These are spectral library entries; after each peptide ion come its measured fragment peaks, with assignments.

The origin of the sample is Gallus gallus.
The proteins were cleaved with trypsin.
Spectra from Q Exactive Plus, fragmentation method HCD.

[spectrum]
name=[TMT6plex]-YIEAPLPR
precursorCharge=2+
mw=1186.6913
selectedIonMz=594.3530
(112.087) 13 <Imm-R-NH3>
(115.087) 11
(120.081) 10
(136.075) 10 <Imm-Y>
(139.998) 4
(140.082) 15
(144.147) 4
(158.092) 11 <y1-NH3>
(175.119) 26 <y1>
(188.159) 10
(212.139) 8
(230.149) 7
(230.169) 86 <intact tag>
(255.144) 90 <y2-NH3>
(272.171) 35 <y2>
(331.209) 5
(365.238) 20 <a1>
(376.273) 11
(393.232) 33 <b1>
(429.266) 6
(465.283) 9 <y4-NH3>
(478.323) 7 <a2>
(482.308) 15 <y4>
(505.320) 8
(506.318) 25 <b2>
(553.343) 62 <y5>
(585.347) 7 <prec-H2O^2>
(634.359) 7
(635.358) 58 <b3>
(678.400) 6 <a4>
(682.387) 18 <y6>
(706.396) 100 <b4>
(795.466) 32 <y7>
(803.442) 17 <b5>
(888.531) 13 <a6>
(916.529) 35 <b6>
(958.531) 28
(1013.536) 7
(1029.570) 31
(1030.569) 61
(1117.897) 6
Est. probability: 99%

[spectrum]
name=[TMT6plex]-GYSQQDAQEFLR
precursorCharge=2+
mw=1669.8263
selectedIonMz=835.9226
(101.071) 11 <Imm-Q>
(112.087) 6 <Imm-R-NH3>
(115.087) 8
(116.070) 7
(120.081) 27 <Imm-F>
(136.076) 11 <Imm-Y>
(156.113) 6
(158.093) 12 <y1-NH3>
(175.119) 77 <y1>
(175.156) 6
(188.160) 9
(200.102) 8 <internal AQ>
(230.170) 62 <intact tag>
(233.164) 9 <internal FL-CO>
(244.093) 7 <internal QD>
(258.108) 6 <internal QE>
(259.196) 12 <a1>
(261.159) 8 <internal FL>
(271.175) 18 <y2-NH3>
(287.191) 36 <b1>
(288.201) 8 <y2>
(312.120) 6
(329.144) 7 <internal AQE>
(418.246) 10 <y3-NH3>
(422.259) 29 <a2>
(435.270) 34 <y3>
(450.254) 31 <b2>
(454.720) 8
(490.239) 8
(509.297) 6
(537.288) 25 <b3>
(618.788) 8
(619.286) 10
(660.345) 8
(665.343) 30 <b4>
(763.273) 8
(763.407) 100 <y6>
(793.402) 14 <b5>
(826.919) 10 <prec-H2O^2>
(827.408) 32 <prec-NH3^2>
(878.432) 10 <y7>
(891.407) 6 <b6-NH3>
(908.430) 74 <b6>
(972.483) 11
(979.466) 21 <b7>
(997.443) 7
(1006.481) 9 <y8>
(1107.522) 19 <b8>
(1134.539) 8 <y9>
(1135.559) 6
(1208.570) 6 <a9>
(1221.580) 19 <y10>
(1236.564) 22 <b9>
(1383.628) 6 <b10>
(1384.630) 17 <y11>
(1441.658) 13
(1495.714) 7
(1496.679) 21
(1497.718) 19
(1498.673) 7
(1512.694) 20
(1513.704) 79
(1514.709) 89
(1517.683) 6
Est. probability: 99%

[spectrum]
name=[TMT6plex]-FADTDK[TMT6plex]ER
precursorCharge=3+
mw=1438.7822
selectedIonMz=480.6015
(101.071) 7
(102.055) 8 <Imm-E>
(104.053) 5
(110.071) 59
(112.087) 12 <Imm-R-NH3>
(115.087) 7
(116.071) 10
(120.081) 17 <Imm-F>
(136.076) 17
(158.093) 14 <y1-NH3>
(173.149) 5
(175.119) 72 <y1>
(175.156) 5
(188.159) 7
(199.071) 5
(199.179) 8
(230.170) 100 <intact tag>
(248.180) 29
(269.123) 7
(313.243) 5
(315.257) 16
(323.672) 5
(330.270) 9
(331.213) 57 <y3^2>
(343.254) 54
(358.227) 5
(361.752) 5
(367.228) 5
(376.274) 35
(377.237) 14 <b1>
(417.237) 5
(436.319) 5
(439.193) 5
(439.250) 78 <y5^2>
(445.283) 9
(448.277) 14 <b2>
(452.316) 22
(473.330) 34
(487.307) 9
(491.316) 5
(532.281) 13 <y7^2>
(537.313) 5
(557.314) 5
(558.344) 7
(563.301) 65 <b3>
(568.822) 17 <b6^2>
(599.278) 5
(605.813) 14
(619.345) 17
(632.822) 10
(633.330) 29
(634.325) 10
(641.335) 28
(641.835) 50
(642.335) 62
(644.387) 6 <y3-NH3>
(657.334) 6
(722.382) 6
(734.402) 6
(779.380) 22 <b5>
(1123.531) 5
(1125.528) 9
(1127.555) 6
(1129.546) 6
Est. probability: 99%

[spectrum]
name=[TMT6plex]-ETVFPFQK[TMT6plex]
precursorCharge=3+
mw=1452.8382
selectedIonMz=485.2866
(101.071) 5 <Imm-Q>
(102.056) 3 <Imm-E>
(103.054) 6
(110.071) 5
(120.081) 100 <Imm-F>
(132.081) 4
(136.076) 9
(159.091) 40
(166.086) 5
(170.059) 3
(183.149) 5
(187.086) 5
(187.143) 3
(217.133) 29 <internal FP-CO>
(230.169) 36 <intact tag>
(243.664) 3
(244.158) 5 <y2-NH3^2>
(245.127) 8 <internal FP>
(248.180) 5
(331.218) 3 <a1>
(340.186) 3
(343.254) 4
(345.196) 8
(359.210) 13 <b1>
(374.731) 9 <y4^2>
(375.273) 4
(376.275) 86 <y1>
(388.238) 5
(400.273) 3
(416.232) 21
(432.266) 5 <a2>
(433.297) 3
(442.246) 5 <b2-H2O>
(460.197) 3
(460.259) 43 <b2>
(482.252) 7
(487.306) 21 <y2-NH3>
(489.358) 23
(503.328) 5
(504.332) 56 <y2>
(515.299) 8
(531.332) 22 <a3>
(532.324) 4
(541.318) 9 <b3-H2O>
(545.321) 5
(548.319) 3 <y7^2>
(551.301) 9
(558.331) 5
(559.327) 72 <b3>
(579.296) 40
(590.405) 18
(612.296) 3
(616.363) 3
(634.372) 3 <y3-NH3>
(650.380) 8
(651.401) 29 <y3>
(653.889) 8
(678.369) 24
(679.380) 4
(706.394) 54 <b4>
(748.455) 20 <y4>
(776.479) 3
(812.427) 4
(818.428) 3
Est. probability: 99%

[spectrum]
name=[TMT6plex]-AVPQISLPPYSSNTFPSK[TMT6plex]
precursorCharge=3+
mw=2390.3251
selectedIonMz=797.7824
(110.071) 10
(120.080) 17 <Imm-F>
(136.075) 25 <Imm-Y>
(175.119) 9
(195.113) 5 <internal PP>
(216.098) 5 <internal NT>
(226.118) 11 <internal PQ>
(230.170) 36 <intact tag>
(233.128) 6 <internal PY-CO>
(248.180) 13
(257.680) 8
(261.123) 10 <internal PY>
(273.212) 6 <a1>
(280.683) 10 <y3^2>
(301.207) 19 <b1>
(313.195) 5
(330.181) 7
(348.153) 5 <internal PYS>
(358.178) 8 <internal PPY>
(372.278) 12 <a2>
(374.137) 5
(376.274) 29 <y1>
(400.275) 71 <b2>
(403.233) 4
(404.247) 15
(408.222) 6
(445.207) 12 <internal PPYS>
(463.307) 10 <y2>
(503.288) 5
(504.334) 6
(509.236) 5
(514.228) 5
(547.230) 6
(559.356) 6
(560.359) 100 <y3>
(597.389) 5 <a4>
(616.365) 15
(625.387) 42 <b4>
(670.348) 5 <y10-NH3^2>
(703.337) 5
(707.429) 18 <y4>
(710.476) 7 <a5>
(718.372) 9 <y11-H2O^2>
(727.376) 57 <y11^2>
(729.317) 10
(738.467) 14 <b5>
(751.368) 7
(763.437) 9
(765.457) 6
(807.488) 24 <b6-H2O>
(808.476) 13 <y5>
(809.492) 5
(822.384) 5
(825.499) 45 <b6>
(910.582) 10
(920.566) 15 <b7-H2O>
(938.585) 34 <b7>
(961.507) 5
(1009.539) 9 <y7>
(1017.464) 5
(1096.578) 6 <y8>
(1356.677) 7 <y10>
(1453.739) 5 <y11>
(2088.097) 5
Est. probability: 99%